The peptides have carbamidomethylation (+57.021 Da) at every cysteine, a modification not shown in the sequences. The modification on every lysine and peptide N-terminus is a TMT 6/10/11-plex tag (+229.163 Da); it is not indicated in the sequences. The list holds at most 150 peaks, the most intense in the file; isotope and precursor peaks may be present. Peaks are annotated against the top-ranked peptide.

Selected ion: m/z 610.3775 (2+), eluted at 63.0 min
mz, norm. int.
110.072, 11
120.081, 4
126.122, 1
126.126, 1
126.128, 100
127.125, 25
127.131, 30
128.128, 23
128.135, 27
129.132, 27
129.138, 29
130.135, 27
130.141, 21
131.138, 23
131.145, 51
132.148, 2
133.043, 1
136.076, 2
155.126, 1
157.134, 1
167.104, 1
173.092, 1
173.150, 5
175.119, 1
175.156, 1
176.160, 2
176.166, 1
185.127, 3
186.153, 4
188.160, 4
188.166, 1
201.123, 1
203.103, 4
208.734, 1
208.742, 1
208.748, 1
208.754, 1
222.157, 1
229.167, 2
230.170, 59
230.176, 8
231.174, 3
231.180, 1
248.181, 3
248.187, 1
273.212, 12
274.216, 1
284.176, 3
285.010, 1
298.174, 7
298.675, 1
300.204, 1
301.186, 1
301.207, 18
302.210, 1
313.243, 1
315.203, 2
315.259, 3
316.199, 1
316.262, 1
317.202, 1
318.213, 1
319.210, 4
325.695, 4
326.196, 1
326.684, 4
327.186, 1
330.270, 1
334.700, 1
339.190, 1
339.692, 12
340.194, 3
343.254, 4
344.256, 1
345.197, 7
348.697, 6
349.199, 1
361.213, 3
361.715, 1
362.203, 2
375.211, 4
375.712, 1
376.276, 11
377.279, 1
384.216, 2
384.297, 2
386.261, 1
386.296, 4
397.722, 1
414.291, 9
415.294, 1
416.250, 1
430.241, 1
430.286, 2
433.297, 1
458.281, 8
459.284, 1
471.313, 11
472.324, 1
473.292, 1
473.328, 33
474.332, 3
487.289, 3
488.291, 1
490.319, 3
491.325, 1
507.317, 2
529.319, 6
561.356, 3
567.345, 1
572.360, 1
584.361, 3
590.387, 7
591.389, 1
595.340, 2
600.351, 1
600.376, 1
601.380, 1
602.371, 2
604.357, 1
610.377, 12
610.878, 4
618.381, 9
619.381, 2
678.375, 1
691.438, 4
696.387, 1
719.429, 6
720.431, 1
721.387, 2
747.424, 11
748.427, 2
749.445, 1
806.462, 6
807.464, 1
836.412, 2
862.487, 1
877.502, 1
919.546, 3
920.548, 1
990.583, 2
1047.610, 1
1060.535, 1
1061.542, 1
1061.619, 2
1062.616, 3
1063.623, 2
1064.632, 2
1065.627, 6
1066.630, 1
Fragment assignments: immonium F 120.081, reporter ion 126.122, reporter ion 126.126, reporter ion 126.128, reporter ion 127.125, reporter ion 127.131, reporter ion 128.128, reporter ion 128.135, reporter ion 129.132, reporter ion 129.138, reporter ion 130.135, reporter ion 130.141, reporter ion 131.138, reporter ion 131.145, reporter ion iso1 132.148, cleaved tag 230.170, cleaved tag iso1 231.174, a1 273.212, a1 iso1 274.216, b1 301.207, b1 iso1 302.210, y1 376.276, y1 iso1 377.279, a2 386.296, b2 414.291, b2 iso1 415.294, b3 471.313, y2 473.328, y2 iso1 474.332, y3-H2O 584.361, a4 590.387, a4 iso1 591.389, b4-H2O 600.376, y3 602.371, parent++ 610.377, parent++ iso1 610.878, b4 618.381, b4 iso1 619.381, a5 719.429, a5 iso1 720.431, b5 747.424, b5 iso1 748.427, y4 749.445, y5 806.462, y5 iso1 807.464, y6 919.546, y6 iso1 920.548
Match: ALGFEPK [almost certain, 99%]
Elemental formula: C52[13C]8H96N10[15N]2O14
Calculated monoisotopic mass: 1218.7378 Da
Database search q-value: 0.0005
From protein: Centrin-2 (CETN2, P41208)
Protein positions: 59-65
Protein's organism: Homo sapiens
Precursor neutral mass: 1218.740 Da
Order taken from the database: none

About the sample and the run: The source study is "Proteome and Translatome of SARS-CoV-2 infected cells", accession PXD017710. This one is from Homo sapiens. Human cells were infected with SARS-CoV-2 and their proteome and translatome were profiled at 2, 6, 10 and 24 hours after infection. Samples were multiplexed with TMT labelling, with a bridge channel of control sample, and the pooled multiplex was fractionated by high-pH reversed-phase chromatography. Experimental condition: run type: fraction series; material: cells; fraction: 5. Protein cleavage by trypsin. Acquisition: HCD on Q Exactive HF.